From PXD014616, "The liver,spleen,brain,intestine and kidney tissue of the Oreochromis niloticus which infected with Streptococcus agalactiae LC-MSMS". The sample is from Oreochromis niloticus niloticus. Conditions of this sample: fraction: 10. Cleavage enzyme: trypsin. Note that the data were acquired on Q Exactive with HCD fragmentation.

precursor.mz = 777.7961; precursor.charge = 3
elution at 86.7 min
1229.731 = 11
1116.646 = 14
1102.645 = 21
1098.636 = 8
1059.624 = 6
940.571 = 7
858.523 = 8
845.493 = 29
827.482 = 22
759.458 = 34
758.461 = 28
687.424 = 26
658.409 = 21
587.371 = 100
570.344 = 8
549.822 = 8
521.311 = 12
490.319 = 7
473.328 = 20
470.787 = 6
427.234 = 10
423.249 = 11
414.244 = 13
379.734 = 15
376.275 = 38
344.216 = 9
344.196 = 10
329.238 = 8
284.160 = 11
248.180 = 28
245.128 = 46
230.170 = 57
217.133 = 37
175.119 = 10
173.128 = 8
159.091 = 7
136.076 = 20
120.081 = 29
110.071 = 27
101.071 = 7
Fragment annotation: {"120.081": "imm F", "217.133": "int. PF-CO", "230.170": "tag ion", "245.128": "int. PF", "329.238": "b1", "344.196": "int. PFV", "376.275": "y1", "490.319": "y2", "570.344": "b4-H2O", "587.371": "y3", "658.409": "y4", "687.424": "b5", "758.461": "b6", "759.458": "y5", "827.482": "b7-H2O", "845.493": "b7", "858.523": "y6", "940.571": "b8-H2O", "1059.624": "b9", "1098.636": "b10-H2O", "1102.645": "y8", "1116.646": "b10", "1229.731": "b11"}
What it could be:
1) (tmt)-VASTVASLTGLPFVTAPNK(tmt)	99%
Formula: C101[13C]8H181N23[15N]2O30
Calculated monoisotopic mass: 2330.3615 Da
Mass error: +2.1 ppm
Measured neutral mass: 2330.366 Da
Stretches of unproven order: A2-V5, L8-T9, P12-F13